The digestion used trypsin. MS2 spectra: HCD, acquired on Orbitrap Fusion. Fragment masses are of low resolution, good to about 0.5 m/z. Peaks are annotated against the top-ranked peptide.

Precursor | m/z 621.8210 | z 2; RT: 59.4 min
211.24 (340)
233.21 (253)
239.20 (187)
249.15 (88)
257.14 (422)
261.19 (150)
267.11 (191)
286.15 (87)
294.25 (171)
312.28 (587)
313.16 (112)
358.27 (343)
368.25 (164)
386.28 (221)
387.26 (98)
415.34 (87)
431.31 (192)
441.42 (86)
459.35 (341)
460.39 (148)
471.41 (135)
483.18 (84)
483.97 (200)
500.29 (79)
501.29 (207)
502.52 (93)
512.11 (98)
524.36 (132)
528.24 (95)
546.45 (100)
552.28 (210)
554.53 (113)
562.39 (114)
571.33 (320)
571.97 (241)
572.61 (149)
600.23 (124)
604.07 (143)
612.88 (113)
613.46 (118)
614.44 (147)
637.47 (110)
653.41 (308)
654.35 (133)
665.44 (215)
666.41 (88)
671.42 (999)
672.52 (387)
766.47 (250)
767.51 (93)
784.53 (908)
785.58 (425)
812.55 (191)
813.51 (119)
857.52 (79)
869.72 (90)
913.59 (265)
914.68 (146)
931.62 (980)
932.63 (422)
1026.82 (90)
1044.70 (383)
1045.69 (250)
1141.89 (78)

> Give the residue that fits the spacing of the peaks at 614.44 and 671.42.
The two peaks differ by 56.98; this matches glycine (G), residue mass 57.02.

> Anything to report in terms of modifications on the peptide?
Negative.

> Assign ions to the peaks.
y2 = 257.14; y3 = 386.28; y4 = 501.29; y5 = 614.44; y6 = 671.42; y7 = 784.53; y8 = 931.62; y9 = 1044.70; y10 = 1141.89; y10++ = 571.33; b3 = 312.28; b4 = 459.35; b8 = 857.52; y2-H2O = 239.20; y3-H2O = 368.25; y7-H2O = 766.47; y8-H2O = 913.59; b3-H2O = 294.25; b4-H2O = 441.42; a4 = 431.31; b10++ or y10-H2O++ = 562.39; prec-H2O++ = 612.88; y6 isotope = 672.52; y7-H2O isotope = 767.51; y7 isotope = 785.58; y8-H2O isotope = 914.68; y8 isotope = 932.63; y9 isotope = 1045.69

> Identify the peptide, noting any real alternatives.
TPLFLGLDEHT (confidence 99%)

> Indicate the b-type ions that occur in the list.
b3, b4 and b8.